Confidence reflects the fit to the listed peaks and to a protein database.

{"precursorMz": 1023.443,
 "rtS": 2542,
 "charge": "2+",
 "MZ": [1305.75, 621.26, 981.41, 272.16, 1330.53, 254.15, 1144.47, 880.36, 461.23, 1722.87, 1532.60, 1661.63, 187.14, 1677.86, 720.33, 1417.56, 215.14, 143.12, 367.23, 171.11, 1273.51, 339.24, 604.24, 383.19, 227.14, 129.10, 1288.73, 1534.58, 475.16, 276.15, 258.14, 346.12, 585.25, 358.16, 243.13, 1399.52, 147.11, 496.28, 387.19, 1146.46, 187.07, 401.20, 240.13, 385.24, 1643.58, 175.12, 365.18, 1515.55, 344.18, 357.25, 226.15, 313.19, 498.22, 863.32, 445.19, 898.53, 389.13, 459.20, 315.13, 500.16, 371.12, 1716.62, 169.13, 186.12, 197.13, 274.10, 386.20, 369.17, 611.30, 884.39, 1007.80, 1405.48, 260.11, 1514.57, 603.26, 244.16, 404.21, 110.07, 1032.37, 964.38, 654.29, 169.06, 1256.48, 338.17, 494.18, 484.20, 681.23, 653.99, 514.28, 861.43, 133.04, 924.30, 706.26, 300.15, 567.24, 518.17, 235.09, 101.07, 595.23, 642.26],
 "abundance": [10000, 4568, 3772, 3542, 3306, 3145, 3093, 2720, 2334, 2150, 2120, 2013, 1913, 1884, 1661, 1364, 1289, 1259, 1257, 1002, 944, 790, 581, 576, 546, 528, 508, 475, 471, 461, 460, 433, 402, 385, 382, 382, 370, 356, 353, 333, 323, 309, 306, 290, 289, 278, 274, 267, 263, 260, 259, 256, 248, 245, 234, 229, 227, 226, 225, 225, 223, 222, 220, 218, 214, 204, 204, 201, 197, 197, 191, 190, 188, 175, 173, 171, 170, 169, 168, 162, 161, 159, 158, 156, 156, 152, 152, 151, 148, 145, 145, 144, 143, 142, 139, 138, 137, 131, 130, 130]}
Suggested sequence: GLTIEDSGEYTC[Carbamidomethyl]VC[Carbamidomethyl]GQEK (near certain)
Calculated monoisotopic mass: 2044.8718 Da
Cleavages seen: 16 of 17
Source protein: Obscurin (Obscn, A2AAJ9)
Neutral mass: 2044.871 Da
Order not fixed by the main ion series: G1-L2
Assigned peaks:
m/z 101.07: Imm-Q
m/z 129.10: y1-18
m/z 133.04: Imm-C(cam)
m/z 143.12: a2
m/z 147.11: y1
m/z 169.06: int GE-18
m/z 171.11: b2
m/z 187.07: int GE
m/z 187.14: int LT-28
m/z 197.13: int LT-18
m/z 215.14: int LT
m/z 243.13: int IE
m/z 244.16: a3
m/z 254.15: b3-18
m/z 258.14: y2-18
m/z 260.11: int C[Carbamidomethyl]V
m/z 272.16: b3
m/z 274.10: int SGE
m/z 276.15: y2
m/z 315.13: int GQE
m/z 344.18: int TIE
m/z 346.12: int C[Carbamidomethyl]GQ
m/z 357.25: a4
m/z 358.16: int IED
m/z 367.23: b4-18
m/z 385.24: b4
m/z 386.20: y3-18
m/z 387.19: y3-17
m/z 389.13: int EDSG
m/z 404.21: y3
m/z 445.19: int IEDS
m/z 459.20: int TIED
m/z 461.23: y4
m/z 475.16: int C[Carbamidomethyl]GQE
m/z 496.28: b5-18
m/z 514.28: b5
m/z 604.24: y5-17
m/z 611.30: b6-18
m/z 621.26: y5
m/z 720.33: y6
m/z 880.36: y7
m/z 884.39: b9-18
m/z 964.38: y8-17
m/z 981.41: y8
m/z 1144.47: y9
m/z 1256.48: y10-17
m/z 1273.51: y10
m/z 1330.53: y11
m/z 1417.56: y12
m/z 1514.57: y13-18
m/z 1532.60: y13
m/z 1661.63: y14

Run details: Species of origin: Mus musculus. Sample details: material: heart. Digest: trypsin. Acquisition was done on Q Exactive.